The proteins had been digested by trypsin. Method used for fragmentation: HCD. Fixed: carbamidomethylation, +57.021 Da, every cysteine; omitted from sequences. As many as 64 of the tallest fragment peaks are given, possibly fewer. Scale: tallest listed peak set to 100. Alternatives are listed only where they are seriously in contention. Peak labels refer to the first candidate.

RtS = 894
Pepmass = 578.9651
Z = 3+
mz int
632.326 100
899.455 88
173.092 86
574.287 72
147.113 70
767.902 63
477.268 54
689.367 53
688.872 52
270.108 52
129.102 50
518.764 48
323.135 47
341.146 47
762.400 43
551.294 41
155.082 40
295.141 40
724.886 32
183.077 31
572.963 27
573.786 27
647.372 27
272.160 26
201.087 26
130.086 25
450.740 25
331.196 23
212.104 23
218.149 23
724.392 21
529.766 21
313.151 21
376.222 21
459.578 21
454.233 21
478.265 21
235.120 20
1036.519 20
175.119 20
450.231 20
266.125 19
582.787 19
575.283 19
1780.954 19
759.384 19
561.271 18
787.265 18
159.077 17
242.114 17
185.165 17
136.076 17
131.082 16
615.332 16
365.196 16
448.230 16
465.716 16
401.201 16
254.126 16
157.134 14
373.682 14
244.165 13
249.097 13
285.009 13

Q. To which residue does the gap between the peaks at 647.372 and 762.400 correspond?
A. The gap equals 115.028 and corresponds to aspartate (D), which has a residue mass of 115.027.

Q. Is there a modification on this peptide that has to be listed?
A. No, nothing to report.

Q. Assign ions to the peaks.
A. [(147.113, "y1 +K"), (218.149, "y2 +A"), (376.222, "y4 +GT"), (477.268, "y5 +T"), (647.372, "y7 +AV"), (762.400, "y8 +D"), (899.455, "y9 +H"), (450.231, "y9(2+)"), (1036.519, "y10 +H"), (518.764, "y10(2+)"), (582.787, "y11(2+) +Q"), (632.326, "y12(2+) +V"), (688.872, "y13(2+) +L"), (724.392, "y14(2+) +A"), (767.902, "y15(2+) +S"), (201.087, "b2 +EA"), (129.102, "y1-H2O"), (130.086, "y1-NH3"), (573.786, "y11-H2O(2+)"), (183.077, "b2-H2O"), (270.108, "b3-H2O"), (341.146, "b4-H2O"), (454.233, "b5-H2O"), (173.092, "a2"), (572.963, "parent-H2O(3+)"), (131.082, "AS-CO internal"), (159.077, "AS internal"), (266.125, "QH internal"), (272.160, "SAL internal"), (365.196, "VQH internal")]

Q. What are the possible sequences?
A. EASALVQHHDAVTGTAK, probability 0.99

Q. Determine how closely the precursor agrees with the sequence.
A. The expected m/z is 578.9638, making the error +2.2 ppm.

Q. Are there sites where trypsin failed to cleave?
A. The peptide contains none.

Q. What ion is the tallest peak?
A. That's y12(2+) at m/z 632.326, in other words the last 12 residues (VQHHDAVTGTAK), charge 2+.

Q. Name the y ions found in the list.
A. y1, y2, y4, y5, y7, y8, y9, y10, y11, y12, y13, y14 and y15.